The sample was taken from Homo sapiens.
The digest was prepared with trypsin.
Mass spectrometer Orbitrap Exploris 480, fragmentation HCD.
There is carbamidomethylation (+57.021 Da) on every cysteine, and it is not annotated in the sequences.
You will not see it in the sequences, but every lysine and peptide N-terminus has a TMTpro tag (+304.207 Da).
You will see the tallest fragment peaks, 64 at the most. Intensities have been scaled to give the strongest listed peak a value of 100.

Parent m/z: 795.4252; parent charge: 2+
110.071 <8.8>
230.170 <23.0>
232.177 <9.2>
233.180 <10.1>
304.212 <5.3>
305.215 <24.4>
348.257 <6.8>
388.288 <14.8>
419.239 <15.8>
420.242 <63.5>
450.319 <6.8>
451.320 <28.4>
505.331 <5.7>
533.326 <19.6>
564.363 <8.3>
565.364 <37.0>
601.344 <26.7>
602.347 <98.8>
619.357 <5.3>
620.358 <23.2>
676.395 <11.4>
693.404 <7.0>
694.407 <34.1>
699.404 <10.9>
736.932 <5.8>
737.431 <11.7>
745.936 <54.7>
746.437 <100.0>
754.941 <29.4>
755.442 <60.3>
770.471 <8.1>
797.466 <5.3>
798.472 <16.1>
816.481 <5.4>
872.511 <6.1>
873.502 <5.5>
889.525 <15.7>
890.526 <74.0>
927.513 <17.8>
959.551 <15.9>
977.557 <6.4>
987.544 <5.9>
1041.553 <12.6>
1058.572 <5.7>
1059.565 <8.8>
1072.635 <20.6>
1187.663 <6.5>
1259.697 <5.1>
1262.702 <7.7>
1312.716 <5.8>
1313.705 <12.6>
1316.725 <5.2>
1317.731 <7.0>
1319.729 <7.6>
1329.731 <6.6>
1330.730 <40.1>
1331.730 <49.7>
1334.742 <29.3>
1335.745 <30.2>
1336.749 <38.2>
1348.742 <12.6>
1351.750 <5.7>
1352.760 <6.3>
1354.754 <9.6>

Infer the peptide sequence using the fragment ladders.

The 2+ precursor ion, m/z 795.4252, has neutral mass 1588.836 Da.

From the C-terminus, the y series, with water plus one proton (19.018) as its origin:
y1 451.320: +432.302 = K(+304.21)
y2 565.364: +114.044 = N
y3 694.407: +129.043 = E
y5 890.526: +196.119 = a gap, perhaps P + V
End of the y ladder to MH+: 699.32 = an unassigned stretch

From the N-terminus, the b series, with one proton (1.007) as its origin:
b1 420.242: +419.235 = D with the terminal +304.21
b2 533.326: +113.084 = L/I

Across the two ladders, b 533.326 to the complement of y 890.526: 167.00 = S(+79.97)

Combined: DLS[Phospho][196.119 Da]ENK. These steps give only the mass of each gap. Leu and Ile weigh the same, so both are written L.

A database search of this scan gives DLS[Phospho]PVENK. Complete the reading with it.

PV weighs 196.121, for the gap of 196.119.
Total: 1588.836 Da calculated, 1588.836 Da from the precursor.

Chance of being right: 99%
Fragment annotation: 305.215 is tag ion; 420.242 is b(1); 451.320 is y(1); 505.331 is a(2); 533.326 is b(2); 565.364 is y(2); 602.347 is b(3)-H3PO4; 676.395 is y(3)-H2O; 694.407 is y(3); 699.404 is b(4)-H3PO4; 746.437 is prec-H3PO4++; 798.472 is b(5)-H3PO4; 872.511 is y(5)-H2O; 873.502 is y(5)-NH3; 890.526 is y(5); 927.513 is b(6)-H3PO4; 959.551 is y(6)-H3PO4; 1041.553 is b(7)-H3PO4; 1072.635 is y(7)-H3PO4